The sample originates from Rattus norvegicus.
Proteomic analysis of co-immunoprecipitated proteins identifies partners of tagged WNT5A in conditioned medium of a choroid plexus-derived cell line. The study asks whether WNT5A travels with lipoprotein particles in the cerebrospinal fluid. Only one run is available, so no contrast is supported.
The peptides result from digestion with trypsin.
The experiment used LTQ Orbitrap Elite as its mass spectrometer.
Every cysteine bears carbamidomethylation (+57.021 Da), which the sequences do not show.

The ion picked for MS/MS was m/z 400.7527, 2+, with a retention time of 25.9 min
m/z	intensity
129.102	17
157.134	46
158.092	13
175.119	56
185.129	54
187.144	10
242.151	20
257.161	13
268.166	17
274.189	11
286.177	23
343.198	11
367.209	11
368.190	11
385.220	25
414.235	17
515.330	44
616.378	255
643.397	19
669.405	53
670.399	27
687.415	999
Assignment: IATGGLLR, 0.85; else LTALQVR, 0.15
Another sequence also explains some of the peaks.
PTMs: none | Chemical formula: C35H65N11O10 | Precursor error: -0.9 ppm | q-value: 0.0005 | Order taken from the database: G5-L7
Fragment matches (best match): 175.119 [y1]; 515.330 [y5]; 616.378 [y6]; 687.415 [y7]; 185.129 [b2]; 286.177 [b3]; 343.198 [b4]; 158.092 [y1-NH3]; 669.405 [y7-H2O]; 268.166 [b3-H2O]; 157.134 [a2]